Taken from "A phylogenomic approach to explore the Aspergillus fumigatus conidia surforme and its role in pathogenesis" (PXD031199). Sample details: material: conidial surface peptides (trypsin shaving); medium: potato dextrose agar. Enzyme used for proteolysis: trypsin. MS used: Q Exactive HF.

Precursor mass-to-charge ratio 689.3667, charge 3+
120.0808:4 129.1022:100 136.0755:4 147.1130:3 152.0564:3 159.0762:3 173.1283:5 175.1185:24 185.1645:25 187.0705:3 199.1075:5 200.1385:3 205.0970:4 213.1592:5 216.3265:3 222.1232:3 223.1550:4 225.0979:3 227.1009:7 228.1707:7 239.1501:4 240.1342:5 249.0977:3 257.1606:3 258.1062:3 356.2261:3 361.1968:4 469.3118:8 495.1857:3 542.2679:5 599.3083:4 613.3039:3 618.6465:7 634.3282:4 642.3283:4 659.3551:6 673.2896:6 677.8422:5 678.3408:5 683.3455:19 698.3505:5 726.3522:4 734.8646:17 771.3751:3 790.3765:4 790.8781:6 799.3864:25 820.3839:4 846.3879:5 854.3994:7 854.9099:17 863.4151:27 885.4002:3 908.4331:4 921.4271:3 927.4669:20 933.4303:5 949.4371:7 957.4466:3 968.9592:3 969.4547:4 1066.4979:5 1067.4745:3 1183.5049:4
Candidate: IVKQENSAISAHEAAGRER
Certainty: probable, 90%
Formula: C85H144N30O30
Calculated mass: 2065.0665 Da
Precursor error: +5.7 ppm
Bond coverage: 9 of 18
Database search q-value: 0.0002
Order not fixed by the main ion series: I1-V2, A8-I9, S10-E13, A14-E18
Peaks accounted for:
175.1185 → y1
659.3551 → y6
542.2679 → y10++
634.3282 → y12++
677.8422 → y13++
734.8646 → y14++
799.3864 → y15++
863.4151 → y16++
927.4669 → y17++
618.6465 → y17+++
213.1592 → b2
469.3118 → b4
222.1232 → y3-NH3++
642.3283 → y6-NH3
771.3751 → y7-NH3
908.4331 → y8-NH3
1066.4979 → y10-NH3
726.3522 → y14-NH3++
790.3765 → y15-H2O++
790.8781 → y15-NH3++
854.9099 → y16-NH3++
185.1645 → a2
159.0762 → int SA
228.1707 → int VK
257.1606 → int KQ
258.1062 → int QE
356.2261 → int VKQ
678.3408 → y13++ M+1